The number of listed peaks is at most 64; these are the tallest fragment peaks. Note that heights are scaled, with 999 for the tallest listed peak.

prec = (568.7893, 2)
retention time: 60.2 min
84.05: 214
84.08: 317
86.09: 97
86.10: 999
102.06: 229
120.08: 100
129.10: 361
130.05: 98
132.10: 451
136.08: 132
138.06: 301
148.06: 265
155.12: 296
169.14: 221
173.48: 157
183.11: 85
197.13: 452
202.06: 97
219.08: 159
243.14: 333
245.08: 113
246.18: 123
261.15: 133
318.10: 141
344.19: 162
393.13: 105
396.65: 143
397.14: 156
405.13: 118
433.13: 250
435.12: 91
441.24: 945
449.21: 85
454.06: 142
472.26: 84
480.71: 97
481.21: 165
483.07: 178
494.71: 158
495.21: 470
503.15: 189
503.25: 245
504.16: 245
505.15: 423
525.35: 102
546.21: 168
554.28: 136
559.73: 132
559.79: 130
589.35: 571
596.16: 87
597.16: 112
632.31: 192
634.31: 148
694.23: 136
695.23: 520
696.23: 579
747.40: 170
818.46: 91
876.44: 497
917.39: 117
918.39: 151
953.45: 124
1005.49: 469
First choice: KIMNM(+15.99)IEEI
Assignment confidence: probable
Elemental formula: C48H85N11O16S2
Calculated mass: 1135.5617 Da
Precursor error: +2.0 ppm
Matched intensity: 30%
Backbone bonds with an ion: 4 of 8
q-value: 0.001
Protein: BAR/IMD domain-containing adapter protein 2-like 1 (BAIAP2L1, Q9UHR4)
Species: Homo sapiens
Measured neutral mass: 1135.564 Da
Order not shown by the fragments: K1-M5
Fragment assignments:
84.05	immonium E-H2O
84.08	immonium K-NH3
86.10	immonium L/I
102.06	immonium E
132.10	y1
243.14	y2-H2O
261.15	y2
393.13	internal MNM(+15.99)
503.25	b8 2+
559.79	precursor-H2O 2+
634.31	b5
747.40	b6
876.44	b7
1005.49	b8

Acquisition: This sample is of Homo sapiens origin. The sample: run type: fraction series; strain: SK-N-MC expressing HLA-A*02:01; material: cells; health: Ewing sarcoma; treatment: interferon gamma; dose: 100 IU/mL; time: 24 h; extract: HLA class I peptides (bb7.2 immunoprecipitation); fraction: 8. No enzymatic digestion preceded the measurement of these peptides. Spectra were acquired by HCD fragmentation; the instrument was Orbitrap Fusion.